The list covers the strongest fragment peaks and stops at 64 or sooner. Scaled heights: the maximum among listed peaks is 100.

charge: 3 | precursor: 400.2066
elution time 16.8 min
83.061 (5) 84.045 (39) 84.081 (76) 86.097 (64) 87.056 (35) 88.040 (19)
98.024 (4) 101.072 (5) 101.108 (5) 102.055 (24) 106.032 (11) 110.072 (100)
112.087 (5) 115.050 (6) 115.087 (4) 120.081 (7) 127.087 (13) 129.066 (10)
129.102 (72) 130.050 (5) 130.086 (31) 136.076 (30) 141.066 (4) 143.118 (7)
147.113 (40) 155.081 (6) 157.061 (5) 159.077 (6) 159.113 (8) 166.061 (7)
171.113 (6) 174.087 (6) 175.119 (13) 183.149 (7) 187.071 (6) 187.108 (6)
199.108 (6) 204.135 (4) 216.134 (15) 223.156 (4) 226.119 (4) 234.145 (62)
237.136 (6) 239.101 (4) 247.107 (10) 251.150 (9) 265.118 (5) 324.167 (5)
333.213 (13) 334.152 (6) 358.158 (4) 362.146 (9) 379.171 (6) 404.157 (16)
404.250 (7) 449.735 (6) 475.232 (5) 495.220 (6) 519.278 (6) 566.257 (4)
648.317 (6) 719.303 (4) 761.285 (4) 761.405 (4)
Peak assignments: 147.113 = y1+, 234.145 = y2+, 333.213 = y3+, 404.250 = y4+, 519.278 = y5+, 648.317 = y6+, 761.405 = y7+, 449.735 = y8++, 129.102 = y1-H2O+, 130.086 = y1-NH3+, 216.134 = y2-H2O+, 87.056 = a1+, 174.087 = a2+, 143.118 = int AV-CO, 159.077 = int DA-CO, 159.113 = int SV-CO, 171.113 = int AV, 187.071 = int DA, 187.108 = int SV, 223.156 = int HL-CO, 237.136 = int VH, 251.150 = int HL, 324.167 = int SVH, 358.158 = int LED, 495.220 = int HLED, 84.045 = imm(E-H2O), 84.081 = imm(K-NH3), 86.097 = imm(L/I), 88.040 = imm(D), 101.108 = imm(K), 102.055 = imm(E), 110.072 = imm(H)
Suggested sequence: NSVHLEDAVSK
Posterior probability: 99%
Also possible: none found
Modified residues: none | Mass error: -0.8 ppm | Matched intensity: 75% | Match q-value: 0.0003 | Observed mass: 1197.598 Da

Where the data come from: Enzymatic digestion was performed using trypsin. Fragmentation was carried out by HCD.